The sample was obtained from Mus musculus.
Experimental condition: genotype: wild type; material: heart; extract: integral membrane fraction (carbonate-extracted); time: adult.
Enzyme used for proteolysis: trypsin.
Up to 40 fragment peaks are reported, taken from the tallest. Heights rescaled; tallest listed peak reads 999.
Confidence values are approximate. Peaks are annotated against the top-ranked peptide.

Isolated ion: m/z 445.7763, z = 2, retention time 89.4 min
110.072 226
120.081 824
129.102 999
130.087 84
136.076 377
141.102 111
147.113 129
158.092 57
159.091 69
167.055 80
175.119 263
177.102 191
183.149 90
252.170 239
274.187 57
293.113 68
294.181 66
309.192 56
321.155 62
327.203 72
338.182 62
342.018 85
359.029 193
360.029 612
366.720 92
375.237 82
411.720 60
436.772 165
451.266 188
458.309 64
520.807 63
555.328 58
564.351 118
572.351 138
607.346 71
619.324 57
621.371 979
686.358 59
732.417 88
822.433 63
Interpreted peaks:
* 136.076 = Imm-Y
* 158.092 = y1-NH3
* 175.119 = y1
* 252.170 = b2-H2O
* 309.192 = b3-H2O
* 321.155 = y2-NH3
* 327.203 = b3
* 338.182 = y2
* 366.720 = y6-NH3^2
* 375.237 = y6^2
* 436.772 = parent-H2O^2
* 451.266 = y3
* 564.351 = y4
* 621.371 = y5
Candidates:
1) (+27.99)-IKGILYR (probable, 90%)
Chemical formula: C42H71N11O10
Precursor mass error: -0.6 ppm
From protein: ATP synthase F(1) complex subunit gamma, mitochondrial (Atp5f1c, Q91VR2)
Position in protein: 137-143
Species: Mus musculus
Precursor neutral mass: 889.538 Da